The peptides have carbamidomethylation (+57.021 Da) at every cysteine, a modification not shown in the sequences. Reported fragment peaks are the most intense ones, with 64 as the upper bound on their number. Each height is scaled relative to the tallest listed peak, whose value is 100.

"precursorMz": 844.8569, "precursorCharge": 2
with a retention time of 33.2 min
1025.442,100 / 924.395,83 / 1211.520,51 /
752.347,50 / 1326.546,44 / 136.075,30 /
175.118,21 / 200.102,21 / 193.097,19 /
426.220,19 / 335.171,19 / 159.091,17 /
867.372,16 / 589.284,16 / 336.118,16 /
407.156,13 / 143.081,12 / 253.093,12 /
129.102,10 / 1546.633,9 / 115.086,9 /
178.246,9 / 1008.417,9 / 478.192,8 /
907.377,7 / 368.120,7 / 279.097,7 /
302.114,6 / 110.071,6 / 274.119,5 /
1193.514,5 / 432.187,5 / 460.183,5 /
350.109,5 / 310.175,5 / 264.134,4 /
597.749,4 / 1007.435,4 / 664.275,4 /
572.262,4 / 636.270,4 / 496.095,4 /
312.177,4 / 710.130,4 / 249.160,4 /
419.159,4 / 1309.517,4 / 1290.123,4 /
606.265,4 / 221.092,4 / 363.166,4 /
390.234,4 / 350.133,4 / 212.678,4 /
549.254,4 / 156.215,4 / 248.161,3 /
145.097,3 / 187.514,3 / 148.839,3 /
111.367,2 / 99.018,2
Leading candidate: AAGYDWTGDYYGGHR
Conf.: firm, 99%
Molecular formula: C76H97N21O24; Calculated mass: 1687.7015 Da; Explained intensity: 85%; Bond coverage: 12 of 14; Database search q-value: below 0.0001; Order taken from the database: none
Assigned peaks: {"110.071": "imm H", "115.086": "a2", "136.075": "imm Y", "143.081": "b2", "159.091": "imm W", "175.118": "y1", "193.097": "internal-GY-28", "200.102": "b3", "221.092": "internal-GY", "274.119": "internal-DW-28", "279.097": "internal-YD", "302.114": "internal-DW", "312.177": "y2", "335.171": "a4", "336.118": "internal-GYD", "363.166": "b4", "407.156": "internal-AGYD", "426.220": "y4", "460.183": "b5-18", "478.192": "b5", "572.262": "y5-17", "589.284": "y5", "597.749": "y10-17^2", "606.265": "y10^2", "664.275": "b6", "752.347": "y6", "867.372": "y7", "907.377": "y8-17", "924.395": "y8", "1007.435": "y9-18", "1008.417": "y9-17", "1025.442": "y9", "1193.514": "y10-18", "1211.520": "y10", "1309.517": "y11-17", "1326.546": "y11", "1546.633": "y13"}

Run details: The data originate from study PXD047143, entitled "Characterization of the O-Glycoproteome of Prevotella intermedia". Sample species: Prevotella intermedia ATCC 25611 = DSM 20706. Conditions of this sample: strain: ATCC 25611. Proteins were subjected to digestion with trypsin. These spectra were measured on Orbitrap Fusion Lumos.